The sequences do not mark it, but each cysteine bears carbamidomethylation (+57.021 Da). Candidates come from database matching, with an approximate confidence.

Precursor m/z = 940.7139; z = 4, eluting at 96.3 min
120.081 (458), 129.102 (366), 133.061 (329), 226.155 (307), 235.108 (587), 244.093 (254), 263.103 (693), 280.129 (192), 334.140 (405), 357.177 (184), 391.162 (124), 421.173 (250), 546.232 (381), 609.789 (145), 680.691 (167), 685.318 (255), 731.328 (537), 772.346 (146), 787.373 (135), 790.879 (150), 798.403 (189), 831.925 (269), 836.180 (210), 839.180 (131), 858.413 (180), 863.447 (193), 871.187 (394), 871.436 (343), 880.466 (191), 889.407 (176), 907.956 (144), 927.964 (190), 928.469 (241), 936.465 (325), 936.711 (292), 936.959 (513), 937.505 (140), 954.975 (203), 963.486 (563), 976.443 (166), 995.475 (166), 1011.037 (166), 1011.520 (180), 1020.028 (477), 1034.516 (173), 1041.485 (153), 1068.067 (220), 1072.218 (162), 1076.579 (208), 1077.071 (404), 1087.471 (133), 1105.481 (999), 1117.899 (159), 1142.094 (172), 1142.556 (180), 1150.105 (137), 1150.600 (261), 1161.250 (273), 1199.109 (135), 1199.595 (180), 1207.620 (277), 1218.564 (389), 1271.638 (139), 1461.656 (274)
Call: DFASPKGADSELQDFLLAEKQKAQFHAQIHEFN [99%]
Mods: none | Mass error: -1.7 ppm | Share of listed intensity explained: 76% | Cleavages seen: 22 of 32 | Precursor neutral mass: 3758.826 Da | Order taken from the database: D1-F2, P5-D9, K20-F25
Identified fragments: 133.061 y_1+ | 280.129 y_2+ | 546.232 y_4+ | 787.373 y_6+ | 858.413 y_7+ | 995.475 y_8+ | 863.447 y_14++ | 927.964 y_15++ | 963.486 y_16++ | 1020.028 y_17++ | 1076.579 y_18++ | 1150.105 y_19++ | 1207.620 y_20++ | 1271.638 y_21++ | 263.103 b_2+ | 334.140 b_3+ | 421.173 b_4+ | 889.407 b_9+ | 976.443 b_10+ | 1105.481 b_11+ | 1218.564 b_12+ | 609.789 b_12++ | 1461.656 b_14+ | 731.328 b_14++ | 1034.516 b_28+++ | 1072.218 b_29+++ | 1117.899 b_30+++ | 391.162 y_3-H2O+ | 790.879 y_13-NH3++ | 954.975 y_16-NH3++ | 1011.520 y_17-NH3++ | 1068.067 y_18-NH3++ | 1199.109 y_20-NH3++ | 1087.471 b_11-H2O+ | 235.108 a_2+ | 936.465 parent-NH3++++ | 226.155 internal PK | 244.093 internal QD | 357.177 internal LQD | 120.081 imm(F) | 928.469 y_15++ M+1 | 936.711 parent-NH3++++ M+1 | 936.959 parent-NH3++++ M+2 | 1077.071 y_18++ M+1 | 1150.600 y_19++ M+1

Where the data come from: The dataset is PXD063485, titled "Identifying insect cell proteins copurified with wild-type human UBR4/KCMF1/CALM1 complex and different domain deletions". Sampled organism(s): Trichoplusia ni. Recorded for this sample: strain: High Five cells; material: purified recombinant human UBR4/KCMF1/CALM1 complex with copurified insect proteins; extract: HisTrap affinity and size-exclusion purification. Peptides were produced with Asp-N as the protease. Run on Orbitrap Exploris 480, fragmented with HCD.